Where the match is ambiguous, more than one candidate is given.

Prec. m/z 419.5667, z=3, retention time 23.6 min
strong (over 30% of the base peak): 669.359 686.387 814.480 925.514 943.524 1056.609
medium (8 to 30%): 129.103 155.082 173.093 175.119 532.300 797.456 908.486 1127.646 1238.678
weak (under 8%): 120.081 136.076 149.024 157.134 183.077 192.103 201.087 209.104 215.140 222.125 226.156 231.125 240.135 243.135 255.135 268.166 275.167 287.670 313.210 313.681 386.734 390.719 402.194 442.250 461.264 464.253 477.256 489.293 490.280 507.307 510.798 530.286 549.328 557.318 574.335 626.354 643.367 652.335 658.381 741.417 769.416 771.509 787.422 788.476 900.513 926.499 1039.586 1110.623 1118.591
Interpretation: EAIEKHARFR - 99%
Mods: none
Molecular formula: C55H89N19O15
Monoisotopic mass: 1255.6786 Da
Explained intensity: 72%
Backbone bonds with an ion: 7 of 9
Protein: E3 ubiquitin-protein ligase RNF213 (RNF213, Q63HN8)
Organism: Homo sapiens
Order taken from the database: A7-F9
Annotation: 120.081 [immonium F]; 173.093 [a2]; 175.119 [y1]; 183.077 [b2-H2O]; 201.087 [b2]; 209.104 [internal-HA]; 215.140 [internal-IE-CO]; 243.135 [internal-IE]; 275.167 [y4++]; 461.264 [y3-NH3]; 532.300 [y4-NH3]; 549.328 [y4]; 669.359 [y5-NH3]; 686.387 [y5]; 797.456 [y6-NH3]; 814.480 [y6]; 925.514 [y7-H2O]; 926.499 [y7-NH3]; 943.524 [y7]; 1039.586 [y8-NH3]; 1056.609 [y8]; 1110.623 [y9-NH3]; 1127.646 [y9]

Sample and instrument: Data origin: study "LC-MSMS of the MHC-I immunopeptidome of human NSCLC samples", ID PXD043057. Sample: Homo sapiens. Frozen tumor tissue homogenized in CHAPS lysis buffer; MHC I complexes immunoprecipitated with W6/32 antibody beads, acid-eluted, peptides desalted on C18 stage tips; label-free nanoLC-MS/MS (C18, positive mode) on Q Exactive HF or Orbitrap Exploris 480. Sample details: material: lung tumor tissue; clinical group: non-small cell lung carcinoma; extract: MHC class I immunoprecipitation (W6/32), eluted peptides. The peptides went into the measurement without being digested by a protease.